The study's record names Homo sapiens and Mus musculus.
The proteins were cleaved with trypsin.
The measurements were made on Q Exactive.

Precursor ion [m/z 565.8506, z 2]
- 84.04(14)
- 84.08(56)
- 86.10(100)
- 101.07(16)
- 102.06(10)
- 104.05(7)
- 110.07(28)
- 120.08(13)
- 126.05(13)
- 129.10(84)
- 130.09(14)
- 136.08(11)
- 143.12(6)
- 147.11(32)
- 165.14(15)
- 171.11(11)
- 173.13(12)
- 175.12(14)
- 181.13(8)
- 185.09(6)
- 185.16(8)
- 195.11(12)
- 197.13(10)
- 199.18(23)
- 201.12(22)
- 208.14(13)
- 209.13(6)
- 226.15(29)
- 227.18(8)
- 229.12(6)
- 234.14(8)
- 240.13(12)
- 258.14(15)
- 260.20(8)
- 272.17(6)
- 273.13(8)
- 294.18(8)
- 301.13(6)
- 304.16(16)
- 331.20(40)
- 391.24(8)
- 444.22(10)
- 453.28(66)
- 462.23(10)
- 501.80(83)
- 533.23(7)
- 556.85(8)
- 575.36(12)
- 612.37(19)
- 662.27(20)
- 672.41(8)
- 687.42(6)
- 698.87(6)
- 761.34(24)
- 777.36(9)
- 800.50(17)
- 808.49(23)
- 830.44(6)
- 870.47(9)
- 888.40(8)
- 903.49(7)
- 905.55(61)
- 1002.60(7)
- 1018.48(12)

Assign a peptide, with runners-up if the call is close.
KPPPVPALPSK
How sure: 99%

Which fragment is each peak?
84.08  Imm-K-NH3
86.10  Imm-L/I
129.10  y1-H2O+
130.09  y1-NH3+
147.11  y1+
185.09  PS internal
195.11  PP internal
197.13  PV internal
208.14  b2-H2O+
209.13  b2-NH3+
226.15  b2+
234.14  y2+
294.18  PPV internal
331.20  y3+
391.24  PPPV internal
453.28  y9++
501.80  y10++
556.85  precursor-H2O++
575.36  PPVPAL internal
612.37  y6+
687.42  b7+
800.50  b8+
808.49  y8+
1002.60  y10+